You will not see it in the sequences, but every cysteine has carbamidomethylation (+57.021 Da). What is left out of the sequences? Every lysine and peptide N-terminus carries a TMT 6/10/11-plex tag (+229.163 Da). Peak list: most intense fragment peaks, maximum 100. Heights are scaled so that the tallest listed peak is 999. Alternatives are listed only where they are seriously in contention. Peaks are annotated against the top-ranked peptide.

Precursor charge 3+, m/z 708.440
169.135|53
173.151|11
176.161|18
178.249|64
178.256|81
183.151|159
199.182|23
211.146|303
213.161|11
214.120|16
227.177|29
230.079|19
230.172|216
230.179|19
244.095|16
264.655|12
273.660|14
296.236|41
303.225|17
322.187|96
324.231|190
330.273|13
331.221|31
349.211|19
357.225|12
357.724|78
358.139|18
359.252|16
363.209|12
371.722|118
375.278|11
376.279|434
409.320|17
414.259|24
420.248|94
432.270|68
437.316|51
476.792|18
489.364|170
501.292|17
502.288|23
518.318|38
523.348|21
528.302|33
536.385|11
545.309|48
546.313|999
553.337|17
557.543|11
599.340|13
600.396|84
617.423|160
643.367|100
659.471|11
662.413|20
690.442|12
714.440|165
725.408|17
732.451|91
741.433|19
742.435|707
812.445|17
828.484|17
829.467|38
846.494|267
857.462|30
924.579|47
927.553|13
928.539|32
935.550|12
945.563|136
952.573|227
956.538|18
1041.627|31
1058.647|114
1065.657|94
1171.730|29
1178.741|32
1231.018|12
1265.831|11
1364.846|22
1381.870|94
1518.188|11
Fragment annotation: 376.279 [y1 +K] | 489.364 [y2 +L] | 617.423 [y3 +Q] | 732.451 [y4 +D] | 846.494 [y5 +N] | 945.563 [y6 +V] | 1058.647 [y7 +L] | 1171.730 [y8 +I] | 1381.870 [y10 +PL] | 331.221 [b1 +T] | 432.270 [b2 +T] | 546.313 [b3 +N] | 643.367 [b4 +P] | 742.435 [b5 +V] | 952.573 [b7 +PL] | 1065.657 [b8 +I] | 1178.741 [b9 +L] | 359.252 [y1-NH3] | 600.396 [y3-NH3] | 714.440 [y4-H2O] | 357.724 [y4-H2O^2+] | 828.484 [y5-H2O] | 829.467 [y5-NH3] | 927.553 [y6-H2O] | 928.539 [y6-NH3] | 1041.627 [y7-NH3] | 1364.846 [y10-NH3] | 414.259 [b2-H2O] | 528.302 [b3-H2O] | 725.408 [b5-NH3] | 935.550 [b7-NH3] | 303.225 [a1] | 518.318 [a3] | 924.579 [a7] | 183.151 [internal-PL-CO] | 199.182 [internal-LI-CO] | 211.146 [internal-PL] | 213.161 [internal-LV] | 214.120 [internal-VN] | 227.177 [internal-LI] | 230.079 [internal-ND] | 244.095 [internal-DQ] | 324.231 [internal-PLI] | 358.139 [internal-NDQ] | 437.316 [internal-PLIL] | 536.385 [internal-PLILV] | 230.172 [intact tag]
Best candidate: TTNPVPLILVNDQLK
How sure: 99%
Modifications: only the fixed ones | Chemical formula: C91[13C]8H169N21[15N]2O27 | Calculated mass: 2122.2767 Da | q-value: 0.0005 | Protein match: 2,3-bisphosphoglycerate-independent phosphoglycerate mutase (gpmI, B8FXW0) | Position in protein: 461-475 | Precursor neutral mass: 2122.298 Da | Peptide ends: one end was not made by the enzyme

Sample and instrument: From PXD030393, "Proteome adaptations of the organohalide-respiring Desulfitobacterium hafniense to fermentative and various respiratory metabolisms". Biological source: Desulfitobacterium hafniense DCB-2. Conditions of this sample: strain: DCB-2; material: cells; extract: OFF-Gel peptide fraction; fraction: 06. Digestion of the proteins employed trypsin. How were the spectra acquired? On Orbitrap Fusion Lumos, using HCD.